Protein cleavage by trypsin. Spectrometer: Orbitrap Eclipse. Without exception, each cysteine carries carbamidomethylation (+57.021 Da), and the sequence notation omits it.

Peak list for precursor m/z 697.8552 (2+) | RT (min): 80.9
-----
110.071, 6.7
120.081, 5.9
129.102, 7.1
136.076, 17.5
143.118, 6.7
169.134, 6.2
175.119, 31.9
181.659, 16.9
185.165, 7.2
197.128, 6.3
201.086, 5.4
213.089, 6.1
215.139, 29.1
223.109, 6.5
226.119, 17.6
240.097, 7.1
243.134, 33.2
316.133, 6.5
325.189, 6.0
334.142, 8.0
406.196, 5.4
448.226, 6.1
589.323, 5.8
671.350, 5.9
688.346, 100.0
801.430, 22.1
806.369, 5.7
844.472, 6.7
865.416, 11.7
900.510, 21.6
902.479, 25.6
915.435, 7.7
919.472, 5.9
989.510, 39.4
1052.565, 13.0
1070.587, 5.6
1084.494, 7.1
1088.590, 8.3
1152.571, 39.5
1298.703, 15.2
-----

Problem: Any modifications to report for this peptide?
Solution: No, nothing to report.

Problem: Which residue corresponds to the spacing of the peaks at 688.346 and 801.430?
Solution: The step is 113.084; leucine or isoleucine (L/I) has residue mass 113.084 and matches it.

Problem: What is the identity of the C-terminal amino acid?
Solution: Arginine, i.e. R.

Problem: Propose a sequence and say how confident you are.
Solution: LEYSTLPMAVDR, 99%

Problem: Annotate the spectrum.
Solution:
136.076 → imm(Y)
175.119 → y1
215.139 → a2
243.134 → b2
406.196 → b3
688.346 → y6
801.430 → y7
902.479 → y8
989.510 → y9
1152.571 → y10